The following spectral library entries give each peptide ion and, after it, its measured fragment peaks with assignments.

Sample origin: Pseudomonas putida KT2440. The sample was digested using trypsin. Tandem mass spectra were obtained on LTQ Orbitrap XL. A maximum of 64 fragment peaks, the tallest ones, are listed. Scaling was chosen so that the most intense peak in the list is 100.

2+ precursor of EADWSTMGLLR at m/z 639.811
110.071 (16) 120.081 (17) 129.102 (20) 130.065 (27)
136.076 (18) 147.113 (5) 159.092 (99)(immonium W) 173.091 (25)(a2)
175.118 (30)(y1) 183.076 (11)(b2-H2O) 200.139 (14) 214.097 (21)
298.104 (18)(b3-H2O) 303.208 (5) 316.114 (9)(b3) 456.185 (26)
458.308 (26)(y4) 589.352 (18)(y5) 653.808 (4) 654.304 (4)
690.394 (37)(y6) 719.362 (33) 767.870 (4) 777.428 (100)(y7)
823.456 (4) 832.449 (19) 907.415 (27) 963.503 (18)(y8)
974.503 (25) 1078.523 (17)(y9)
Posterior probability: 99%